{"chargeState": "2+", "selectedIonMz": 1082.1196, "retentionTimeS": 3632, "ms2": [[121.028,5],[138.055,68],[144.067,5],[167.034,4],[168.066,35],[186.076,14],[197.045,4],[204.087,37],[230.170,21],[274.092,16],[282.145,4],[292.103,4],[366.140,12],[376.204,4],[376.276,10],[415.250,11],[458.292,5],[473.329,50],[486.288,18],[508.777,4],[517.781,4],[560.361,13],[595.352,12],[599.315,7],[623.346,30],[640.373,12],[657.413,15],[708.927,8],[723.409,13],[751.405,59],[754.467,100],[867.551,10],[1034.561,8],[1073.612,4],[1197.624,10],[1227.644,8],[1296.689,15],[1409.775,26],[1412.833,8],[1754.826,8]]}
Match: (+229.16)-GQAHQPSVYVLPPSPK(+229.16) (very high, 99%)
Mods: a TMT 6/10/11-plex tag on the N-terminus and a TMT 6/10/11-plex tag on K16
Formula: C94[13C]8H161N23[15N]2O26
Calculated monoisotopic mass: 2162.2254 Da
Precursor error: -0.3 ppm
Bonds covered: 12 of 15
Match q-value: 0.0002
Observed mass: 2162.225 Da
Order not shown by the fragments: G1-Q2, P6-V8
Identified fragments: 230.170 is cleaved tag; 282.145 is internal-PPS; 376.276 is y1; 415.250 is b2; 458.292 is a3; 473.329 is y2; 486.288 is b3; 508.777 is b8-H2O²⁺; 517.781 is b8²⁺; 560.361 is y3; 595.352 is a4; 599.315 is b9²⁺; 623.346 is b4; 657.413 is y4; 723.409 is a5; 751.405 is b5; 754.467 is y5; 867.551 is y6; 1034.561 is b8; 1073.612 is p-NH3²⁺; 1197.624 is b9; 1296.689 is b10; 1409.775 is b11; 1412.833 is y11

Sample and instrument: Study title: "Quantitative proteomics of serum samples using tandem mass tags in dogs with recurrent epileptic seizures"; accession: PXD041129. Derived from Canis lupus. The sample: material: serum. Enzyme: trypsin. Instrument: Q Exactive.